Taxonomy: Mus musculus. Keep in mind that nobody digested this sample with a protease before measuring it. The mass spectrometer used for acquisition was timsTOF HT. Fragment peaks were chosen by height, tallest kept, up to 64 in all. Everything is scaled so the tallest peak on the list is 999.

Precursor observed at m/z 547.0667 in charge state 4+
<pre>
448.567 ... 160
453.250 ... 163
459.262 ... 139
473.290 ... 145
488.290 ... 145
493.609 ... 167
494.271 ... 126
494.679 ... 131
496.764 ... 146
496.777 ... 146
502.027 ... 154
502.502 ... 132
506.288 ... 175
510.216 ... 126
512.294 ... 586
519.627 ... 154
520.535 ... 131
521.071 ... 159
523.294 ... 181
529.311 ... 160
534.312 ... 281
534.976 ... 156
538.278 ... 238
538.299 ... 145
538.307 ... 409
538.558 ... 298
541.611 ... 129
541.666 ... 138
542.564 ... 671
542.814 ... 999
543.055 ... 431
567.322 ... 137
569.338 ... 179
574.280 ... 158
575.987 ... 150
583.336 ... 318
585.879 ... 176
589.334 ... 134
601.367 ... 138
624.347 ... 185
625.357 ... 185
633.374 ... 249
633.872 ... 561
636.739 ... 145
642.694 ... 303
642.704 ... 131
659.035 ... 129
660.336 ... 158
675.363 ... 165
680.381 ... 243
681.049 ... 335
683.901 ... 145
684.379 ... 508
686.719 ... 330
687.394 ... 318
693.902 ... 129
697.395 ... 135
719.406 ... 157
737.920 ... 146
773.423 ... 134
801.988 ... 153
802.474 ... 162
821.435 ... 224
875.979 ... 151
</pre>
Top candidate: KNNLNLLRDLAVHTAHSLR
Probability correct: 90%
PTMs: none
Theoretical neutral mass: 2184.2240 Da
Precursor error: +6.3 ppm
Matched intensity: 32%
Bonds covered: 7 of 18
Measured neutral mass: 2184.238 Da
Peak annotations:
512.294 y4
583.336 y5
684.379 y6
821.435 y7
459.262 y12^3+
697.395 b6
633.374 b11^2+
534.976 b14^3+
453.250 b4-17
680.381 b6-17
589.334 b10-17^2+
542.564 parent-18^4+
542.814 parent-17^4+